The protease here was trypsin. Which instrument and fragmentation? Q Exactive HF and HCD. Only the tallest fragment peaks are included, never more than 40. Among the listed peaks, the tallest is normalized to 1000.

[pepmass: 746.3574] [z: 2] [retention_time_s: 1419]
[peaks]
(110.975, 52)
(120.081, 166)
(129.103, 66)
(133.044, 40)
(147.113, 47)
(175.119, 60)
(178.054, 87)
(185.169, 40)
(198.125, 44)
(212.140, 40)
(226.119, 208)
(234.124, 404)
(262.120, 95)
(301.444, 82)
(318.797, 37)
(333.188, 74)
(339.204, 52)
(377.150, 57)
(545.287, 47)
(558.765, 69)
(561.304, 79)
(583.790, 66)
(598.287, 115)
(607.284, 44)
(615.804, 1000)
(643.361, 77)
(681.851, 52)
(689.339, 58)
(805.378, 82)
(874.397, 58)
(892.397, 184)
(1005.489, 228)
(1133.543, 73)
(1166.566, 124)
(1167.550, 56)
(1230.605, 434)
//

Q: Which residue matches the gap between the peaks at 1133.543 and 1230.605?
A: The distance between the peaks is 97.062, which fits the residue mass of proline (P), 97.053.

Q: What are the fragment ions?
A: 147.113 y1 +K, 561.304 y4 +ERE, 805.378 y6 +ED, 892.397 y7 +S, 1005.489 y8 +L, 1133.543 y9 +Q, 1230.605 y10 +P, 615.804 y10^2, 689.339 y11^2 +F, 262.120 b2 +NF, 129.103 y1-18, 874.397 y7-18, 558.765 y9-17^2, 607.284 y10-17^2, 234.124 a2, 198.125 int(PQ-28), 226.119 int(PQ), 339.204 int(PQL), 120.081 immonium F

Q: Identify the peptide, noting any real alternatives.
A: NFPQLSEDEREK (99%)

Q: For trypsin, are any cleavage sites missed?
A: 1, located after R10.

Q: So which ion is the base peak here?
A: The signal at m/z 615.804 corresponds to y10^2, namely the last 10 residues (PQLSEDEREK), charge 2+.